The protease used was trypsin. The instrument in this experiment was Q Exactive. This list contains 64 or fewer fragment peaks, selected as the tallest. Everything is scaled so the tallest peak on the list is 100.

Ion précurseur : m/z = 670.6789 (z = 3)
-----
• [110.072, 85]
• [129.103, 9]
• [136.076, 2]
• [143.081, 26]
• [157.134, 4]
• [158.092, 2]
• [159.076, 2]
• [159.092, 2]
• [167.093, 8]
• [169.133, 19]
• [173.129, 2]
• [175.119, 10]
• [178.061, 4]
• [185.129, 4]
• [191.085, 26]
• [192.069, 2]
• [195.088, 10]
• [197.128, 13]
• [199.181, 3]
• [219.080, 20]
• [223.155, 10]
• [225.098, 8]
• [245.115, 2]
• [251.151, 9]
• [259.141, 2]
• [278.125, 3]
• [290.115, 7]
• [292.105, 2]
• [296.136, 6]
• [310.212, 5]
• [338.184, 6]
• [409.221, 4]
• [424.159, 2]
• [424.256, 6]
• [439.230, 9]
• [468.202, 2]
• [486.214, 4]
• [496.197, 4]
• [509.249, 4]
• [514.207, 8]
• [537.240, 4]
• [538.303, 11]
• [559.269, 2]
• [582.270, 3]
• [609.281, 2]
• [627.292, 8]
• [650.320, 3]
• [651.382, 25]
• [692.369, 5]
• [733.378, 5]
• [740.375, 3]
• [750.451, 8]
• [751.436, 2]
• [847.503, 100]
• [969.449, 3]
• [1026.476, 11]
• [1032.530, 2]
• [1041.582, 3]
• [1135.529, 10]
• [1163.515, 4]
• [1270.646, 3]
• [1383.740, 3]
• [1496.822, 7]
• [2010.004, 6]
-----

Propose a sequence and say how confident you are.
* SMASHILNDGHPVLVYTR - 99%

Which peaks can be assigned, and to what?
y7 = 847.503, imm(H) = 110.072, a2 = 191.085, y5 = 651.382, b2 = 219.080, int. PV-CO = 169.133, int. PV = 197.128, b10 = 1026.476, y4 = 538.303, int. HI-CO = 223.155, a11 = 1135.529, y1 = 175.119, int. GH = 195.088, int. HI = 251.151, y3 = 439.230, y6 = 750.451, b6 = 627.292, b5 = 514.207, int. GH-CO = 167.093, int. SH = 225.098, b3 = 290.115, y13 = 1496.822, int. ASH = 296.136, y7²⁺ = 424.256, int. SHI = 338.184, int. PVL = 310.212, y12²⁺ = 692.369, a5 = 486.214, b5-H2O = 496.197, b11 = 1163.515, int. ASHI = 409.221, y12 = 1383.740, b11²⁺ = 582.270, b9 = 969.449, int. ASH-H2O = 278.125, y9 = 1041.582, b7 = 740.375, y11 = 1270.646, imm(Y) = 136.076, y1-NH3 = 158.092, int. AS = 159.076, b6-H2O = 609.281, int. NDGH = 424.159, y2-NH3 = 259.141

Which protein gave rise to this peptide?
Uncharacterized oxidoreductase YkwC (ykwC, O34948), residues 16 to 33.

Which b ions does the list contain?
b2, b3, b5, b6, b7, b9, b10 and b11.